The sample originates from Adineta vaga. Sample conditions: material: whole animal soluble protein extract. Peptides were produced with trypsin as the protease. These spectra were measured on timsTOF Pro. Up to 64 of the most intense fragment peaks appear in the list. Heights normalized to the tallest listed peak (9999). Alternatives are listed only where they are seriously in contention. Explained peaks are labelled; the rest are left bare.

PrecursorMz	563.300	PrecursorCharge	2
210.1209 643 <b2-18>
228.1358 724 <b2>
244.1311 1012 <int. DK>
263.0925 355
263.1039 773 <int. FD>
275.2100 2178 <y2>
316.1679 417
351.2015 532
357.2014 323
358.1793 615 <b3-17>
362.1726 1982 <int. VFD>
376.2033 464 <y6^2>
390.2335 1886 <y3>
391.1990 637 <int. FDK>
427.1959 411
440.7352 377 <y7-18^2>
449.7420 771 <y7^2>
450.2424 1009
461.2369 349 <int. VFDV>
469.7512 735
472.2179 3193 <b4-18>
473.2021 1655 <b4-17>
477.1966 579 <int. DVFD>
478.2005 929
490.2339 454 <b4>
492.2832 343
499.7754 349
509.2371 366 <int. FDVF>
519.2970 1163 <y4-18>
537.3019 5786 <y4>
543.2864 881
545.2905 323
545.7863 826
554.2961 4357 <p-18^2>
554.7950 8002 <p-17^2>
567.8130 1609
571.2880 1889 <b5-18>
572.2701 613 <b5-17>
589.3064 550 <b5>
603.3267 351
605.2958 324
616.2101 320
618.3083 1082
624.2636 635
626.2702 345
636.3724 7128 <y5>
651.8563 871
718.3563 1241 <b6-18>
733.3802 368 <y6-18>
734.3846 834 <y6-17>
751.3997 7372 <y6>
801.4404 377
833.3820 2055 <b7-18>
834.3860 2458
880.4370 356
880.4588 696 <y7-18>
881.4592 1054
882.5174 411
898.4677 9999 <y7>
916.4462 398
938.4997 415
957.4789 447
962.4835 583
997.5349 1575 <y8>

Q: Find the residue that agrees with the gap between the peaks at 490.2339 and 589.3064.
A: Difference 99.0725, in line with valine (V) (residue mass 99.0684).

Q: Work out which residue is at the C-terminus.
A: Lysine [K].

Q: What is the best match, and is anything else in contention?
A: QVFDVFDKK
Reliability: confident, 99%